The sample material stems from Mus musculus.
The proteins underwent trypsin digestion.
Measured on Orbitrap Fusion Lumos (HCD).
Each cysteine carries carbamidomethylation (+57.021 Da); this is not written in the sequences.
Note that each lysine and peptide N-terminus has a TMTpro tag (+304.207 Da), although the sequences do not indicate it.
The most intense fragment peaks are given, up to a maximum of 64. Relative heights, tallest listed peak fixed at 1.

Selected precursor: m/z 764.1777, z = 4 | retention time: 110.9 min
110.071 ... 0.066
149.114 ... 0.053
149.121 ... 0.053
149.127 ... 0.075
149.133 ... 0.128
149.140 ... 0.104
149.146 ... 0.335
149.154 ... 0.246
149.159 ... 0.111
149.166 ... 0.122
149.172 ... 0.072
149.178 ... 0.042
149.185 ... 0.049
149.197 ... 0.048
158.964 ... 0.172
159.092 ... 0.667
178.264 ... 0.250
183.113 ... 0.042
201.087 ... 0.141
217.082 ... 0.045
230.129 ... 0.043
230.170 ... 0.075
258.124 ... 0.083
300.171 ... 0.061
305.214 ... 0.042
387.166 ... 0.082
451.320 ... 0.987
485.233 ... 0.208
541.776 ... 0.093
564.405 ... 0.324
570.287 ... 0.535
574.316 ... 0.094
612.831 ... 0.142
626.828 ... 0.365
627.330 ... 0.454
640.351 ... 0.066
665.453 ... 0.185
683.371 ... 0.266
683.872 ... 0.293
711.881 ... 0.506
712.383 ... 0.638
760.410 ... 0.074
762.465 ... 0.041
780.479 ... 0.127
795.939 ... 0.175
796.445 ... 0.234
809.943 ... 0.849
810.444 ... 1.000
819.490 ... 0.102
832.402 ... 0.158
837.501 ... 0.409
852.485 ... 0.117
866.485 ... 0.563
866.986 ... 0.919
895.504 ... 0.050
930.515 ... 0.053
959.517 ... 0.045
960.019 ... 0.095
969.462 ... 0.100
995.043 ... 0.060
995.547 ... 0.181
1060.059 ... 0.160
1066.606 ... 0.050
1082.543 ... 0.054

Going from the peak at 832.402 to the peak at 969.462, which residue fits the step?
For a gap of 137.060, the match is histidine (H), with residue mass 137.059.

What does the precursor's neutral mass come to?
The neutral mass is 3052.682 Da, from (m/z − 1.00728) × 4.

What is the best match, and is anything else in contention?
1. GPDEEHLGILGPVIWAEVGDTIK [99%]

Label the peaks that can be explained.
imm(H) (110.071), imm(W) (159.092), internal AE (201.087), internal DT (217.082), internal WA-CO (230.129), internal WA (258.124), internal IW (300.171), tag ion (305.214), internal WAE (387.166), y1 (451.320), b6²⁺ (485.233), b7²⁺ (541.776), y2 (564.405), b8²⁺ (570.287), b3 (574.316), b9²⁺ (626.828), b9²⁺ iso1 (627.330), y3 (665.453), b10²⁺ (683.371), b10²⁺ iso1 (683.872), b11²⁺ (711.881), b11²⁺ iso1 (712.383), b12²⁺ (760.410), y4-H2O (762.465), y4 (780.479), b13²⁺ (809.943), b13²⁺ iso1 (810.444), y5-H2O (819.490), b5 (832.402), y5 (837.501), b14²⁺ (866.485), b14²⁺ iso1 (866.986), b15²⁺ (959.517), b15²⁺ iso1 (960.019), b6 (969.462), b16²⁺ (995.043), b7 (1082.543)

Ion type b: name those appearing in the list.
b3, b5, b6, b7, b8, b9, b10, b11, b12, b13, b14, b15 and b16.